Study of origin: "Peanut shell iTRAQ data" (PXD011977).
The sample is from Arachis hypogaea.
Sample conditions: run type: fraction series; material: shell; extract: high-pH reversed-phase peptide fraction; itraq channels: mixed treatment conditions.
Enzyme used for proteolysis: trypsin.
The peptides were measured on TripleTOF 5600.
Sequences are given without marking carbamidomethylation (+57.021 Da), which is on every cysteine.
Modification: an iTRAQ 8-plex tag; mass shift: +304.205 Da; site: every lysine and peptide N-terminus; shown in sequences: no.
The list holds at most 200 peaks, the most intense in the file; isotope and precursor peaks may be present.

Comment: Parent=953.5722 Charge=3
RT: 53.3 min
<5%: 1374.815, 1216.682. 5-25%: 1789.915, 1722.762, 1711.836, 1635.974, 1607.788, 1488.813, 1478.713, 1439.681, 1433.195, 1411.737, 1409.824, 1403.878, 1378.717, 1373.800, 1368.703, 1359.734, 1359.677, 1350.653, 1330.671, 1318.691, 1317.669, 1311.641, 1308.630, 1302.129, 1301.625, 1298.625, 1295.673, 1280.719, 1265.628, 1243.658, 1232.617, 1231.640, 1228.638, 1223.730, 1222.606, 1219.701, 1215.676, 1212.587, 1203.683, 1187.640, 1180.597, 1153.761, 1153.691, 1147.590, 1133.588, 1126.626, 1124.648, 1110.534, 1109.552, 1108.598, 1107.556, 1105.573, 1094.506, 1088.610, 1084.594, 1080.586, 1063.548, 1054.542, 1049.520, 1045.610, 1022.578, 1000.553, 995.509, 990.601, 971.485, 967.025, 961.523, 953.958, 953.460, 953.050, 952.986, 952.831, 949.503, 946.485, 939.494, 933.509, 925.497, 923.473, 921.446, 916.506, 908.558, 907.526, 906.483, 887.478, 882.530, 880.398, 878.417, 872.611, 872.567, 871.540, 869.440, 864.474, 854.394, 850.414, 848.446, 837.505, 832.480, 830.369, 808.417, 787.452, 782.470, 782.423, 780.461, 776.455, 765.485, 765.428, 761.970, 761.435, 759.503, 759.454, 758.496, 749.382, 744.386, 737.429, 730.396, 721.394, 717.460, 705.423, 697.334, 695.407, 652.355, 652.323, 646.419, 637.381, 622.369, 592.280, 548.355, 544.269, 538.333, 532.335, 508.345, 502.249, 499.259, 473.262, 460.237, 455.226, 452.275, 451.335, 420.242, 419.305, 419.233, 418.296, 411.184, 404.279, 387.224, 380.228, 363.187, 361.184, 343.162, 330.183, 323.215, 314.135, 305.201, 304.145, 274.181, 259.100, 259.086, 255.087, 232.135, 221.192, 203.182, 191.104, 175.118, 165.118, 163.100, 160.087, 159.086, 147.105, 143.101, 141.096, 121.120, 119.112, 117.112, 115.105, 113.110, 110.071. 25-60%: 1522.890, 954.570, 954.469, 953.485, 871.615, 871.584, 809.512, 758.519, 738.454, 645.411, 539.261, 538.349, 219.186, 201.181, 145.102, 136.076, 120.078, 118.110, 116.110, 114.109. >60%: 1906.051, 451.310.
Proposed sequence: INILLPGQQQLLVSEVATVSK
Probability correct: 0.99
Alternatives: nothing close
Modifications: only the fixed ones
Molecular formula: C115[13C]14H224N32[15N]2O37
Precursor mass error: -5.4 ppm
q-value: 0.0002
Order taken from the database: P6-Q10, S14-E15, T18-V19
Labelled peaks: 451.310 (y1); 871.584 (b5); 538.349 (y2); 809.512 (y5); 118.110 (reporter); 645.411 (b3); 116.110 (reporter); 738.454 (y4); 1522.890 (b11); 758.519 (b4); 114.109 (reporter); 115.105 (reporter); 121.120 (reporter); 532.335 (b2); 117.112 (reporter); 119.112 (reporter); 1635.974 (b12); 113.110 (reporter); 908.558 (y6); 418.296 (b1); 780.461 (y12-H2O++); 1124.648 (y8); 776.455 (y19+++); 646.419 (b3 isotope); 1409.824 (b10)